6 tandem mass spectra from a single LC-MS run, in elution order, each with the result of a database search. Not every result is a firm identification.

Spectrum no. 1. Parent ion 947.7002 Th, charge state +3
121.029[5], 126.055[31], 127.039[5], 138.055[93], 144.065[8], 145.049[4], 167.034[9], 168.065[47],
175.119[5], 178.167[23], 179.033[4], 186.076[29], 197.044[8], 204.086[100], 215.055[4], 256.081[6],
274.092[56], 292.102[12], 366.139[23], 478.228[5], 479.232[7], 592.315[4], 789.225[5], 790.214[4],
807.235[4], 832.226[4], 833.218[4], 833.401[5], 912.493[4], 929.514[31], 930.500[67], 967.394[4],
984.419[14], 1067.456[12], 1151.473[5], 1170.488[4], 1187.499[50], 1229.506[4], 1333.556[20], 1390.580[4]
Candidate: unknown

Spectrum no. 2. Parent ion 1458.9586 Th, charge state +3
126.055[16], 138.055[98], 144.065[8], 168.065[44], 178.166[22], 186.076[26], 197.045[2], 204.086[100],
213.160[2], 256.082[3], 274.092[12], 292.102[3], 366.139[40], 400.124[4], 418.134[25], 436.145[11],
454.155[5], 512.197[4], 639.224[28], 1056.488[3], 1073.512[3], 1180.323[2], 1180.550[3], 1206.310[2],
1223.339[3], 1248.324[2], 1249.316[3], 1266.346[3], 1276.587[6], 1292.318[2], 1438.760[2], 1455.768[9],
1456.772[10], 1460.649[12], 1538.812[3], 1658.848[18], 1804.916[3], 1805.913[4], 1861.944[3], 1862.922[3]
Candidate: unassigned

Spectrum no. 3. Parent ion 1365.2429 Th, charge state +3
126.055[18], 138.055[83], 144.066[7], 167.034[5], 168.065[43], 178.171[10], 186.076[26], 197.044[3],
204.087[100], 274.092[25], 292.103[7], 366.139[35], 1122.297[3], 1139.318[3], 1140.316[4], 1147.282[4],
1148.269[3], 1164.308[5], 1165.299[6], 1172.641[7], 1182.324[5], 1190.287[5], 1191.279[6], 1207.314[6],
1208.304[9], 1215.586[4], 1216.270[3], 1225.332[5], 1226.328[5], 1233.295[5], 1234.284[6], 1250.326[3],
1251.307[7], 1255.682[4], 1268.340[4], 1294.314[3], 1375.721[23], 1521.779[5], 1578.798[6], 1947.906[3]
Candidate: none found

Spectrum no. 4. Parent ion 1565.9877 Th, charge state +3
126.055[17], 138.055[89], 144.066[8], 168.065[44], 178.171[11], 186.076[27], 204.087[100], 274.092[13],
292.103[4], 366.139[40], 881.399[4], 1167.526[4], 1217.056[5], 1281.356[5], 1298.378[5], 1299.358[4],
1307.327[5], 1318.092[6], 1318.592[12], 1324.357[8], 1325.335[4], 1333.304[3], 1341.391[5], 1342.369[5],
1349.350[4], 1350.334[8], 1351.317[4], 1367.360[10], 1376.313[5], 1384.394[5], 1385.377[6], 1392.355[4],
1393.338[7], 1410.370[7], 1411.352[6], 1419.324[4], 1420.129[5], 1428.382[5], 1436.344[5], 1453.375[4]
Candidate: no peptide assigned

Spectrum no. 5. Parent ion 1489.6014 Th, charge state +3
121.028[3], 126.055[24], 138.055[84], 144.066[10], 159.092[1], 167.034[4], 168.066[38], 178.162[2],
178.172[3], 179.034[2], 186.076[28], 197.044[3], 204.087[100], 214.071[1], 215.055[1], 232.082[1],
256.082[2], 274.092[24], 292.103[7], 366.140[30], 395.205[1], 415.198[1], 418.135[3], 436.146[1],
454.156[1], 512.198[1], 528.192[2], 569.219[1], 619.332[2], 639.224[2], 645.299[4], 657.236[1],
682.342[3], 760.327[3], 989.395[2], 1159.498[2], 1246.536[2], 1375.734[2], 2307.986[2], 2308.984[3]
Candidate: no reliable match

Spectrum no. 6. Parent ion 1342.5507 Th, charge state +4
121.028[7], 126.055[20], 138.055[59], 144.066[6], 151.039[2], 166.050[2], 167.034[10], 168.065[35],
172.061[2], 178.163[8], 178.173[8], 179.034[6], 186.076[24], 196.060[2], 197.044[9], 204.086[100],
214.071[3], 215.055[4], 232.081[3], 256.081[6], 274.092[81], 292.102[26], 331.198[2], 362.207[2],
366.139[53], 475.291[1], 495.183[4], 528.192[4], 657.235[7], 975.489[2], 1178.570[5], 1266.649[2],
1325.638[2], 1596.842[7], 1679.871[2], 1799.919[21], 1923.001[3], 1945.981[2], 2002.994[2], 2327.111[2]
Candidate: TLFLFPNQTGFPSK carrying about 3770 Da of N-glycan of unsettled composition
Estimated confidence: 90%
Lower-ranked matches: none close
Explained peaks:
- 138.06: HexNAc fragment
- 144.07: HexNAc fragment
- 168.07: HexNAc-2H2O
- 186.08: HexNAc-H2O
- 204.09: HexNAc
- 274.09: NeuAc-H2O
- 292.10: NeuAc
- 331.20: y3
- 362.21: b3
- 366.14: HexHexNAc
- 475.29: b4
- 528.19: Hex2HexNAc
- 657.24: HexHexNAcNeuAc
- 975.49: y9
- 1266.65: b11
- 1596.84: Y0
- 1799.92: Y1
- 1945.98: Y1+Fuc
- 2002.99: Y2
- 2327.11: Y4

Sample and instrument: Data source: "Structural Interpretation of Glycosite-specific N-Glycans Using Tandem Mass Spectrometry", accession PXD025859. Sample details: organism: Mus musculus; material: brain; treatment: untreated; extract: C18 desalting, MAX then HILIC glycopeptide enrichment. The protease used was trypsin. Tandem mass spectra were obtained on Orbitrap Fusion Lumos by means of HCD fragmentation.